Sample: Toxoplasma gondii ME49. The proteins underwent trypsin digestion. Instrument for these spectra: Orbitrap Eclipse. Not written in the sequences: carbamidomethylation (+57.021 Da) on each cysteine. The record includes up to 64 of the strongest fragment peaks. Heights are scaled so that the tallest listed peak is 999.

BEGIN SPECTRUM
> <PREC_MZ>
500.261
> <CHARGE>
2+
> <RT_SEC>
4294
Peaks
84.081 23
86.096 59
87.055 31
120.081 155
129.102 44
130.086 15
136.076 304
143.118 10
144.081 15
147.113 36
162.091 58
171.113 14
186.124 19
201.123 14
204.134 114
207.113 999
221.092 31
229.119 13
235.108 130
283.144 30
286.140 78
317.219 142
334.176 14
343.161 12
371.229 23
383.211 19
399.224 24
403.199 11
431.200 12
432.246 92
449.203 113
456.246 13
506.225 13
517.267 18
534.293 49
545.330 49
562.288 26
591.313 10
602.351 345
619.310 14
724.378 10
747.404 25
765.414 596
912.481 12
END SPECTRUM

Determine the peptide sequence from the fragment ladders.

Precursor (2+) at m/z 500.261: neutral mass 998.507 Da.

y-ion series, C-terminus onward, starting at 19.018 (water plus a proton):
y1 147.113: +128.095 = K
y2 204.134: +57.021 = G
y3 317.219: +113.085 = L/I
y4 432.246: +115.027 = D
y5 545.330: +113.084 = L/I
y6 602.351: +57.021 = G
y7 765.414: +163.063 = Y
y8 912.481: +147.067 = F
The whole peptide (MH+) lies 87.03 above the last y ion, matching S

The peptide matched here is SFYGLDLGK; its mass is calculated as 998.507 Da. Note that the steps do not separate L from I.

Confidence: near certain, 99%
Fragment assignments: 207.113 (a2) | 765.414 (y7) | 602.351 (y6) | 136.076 (imm(Y)) | 120.081 (imm(F)) | 317.219 (y3) | 235.108 (b2) | 204.134 (y2) | 449.203 (int(YGLD)) | 432.246 (y4) | 286.140 (int(GLD)) | 86.096 (imm(L/I)) | 545.330 (y5) | 129.102 (y1-H2O) | 147.113 (y1) | 221.092 (int(YG)) | 747.404 (y7-H2O) | 399.224 (int(GLDL)) | 84.081 (imm(K-NH3)) | 186.124 (y2-H2O) | 383.211 (y7^2) | 130.086 (y1-NH3) | 171.113 (int(GL)) | 201.123 (int(LD-CO)) | 334.176 (int(YGL)) | 229.119 (int(LD)) | 912.481 (y8) | 143.118 (int(GL-CO))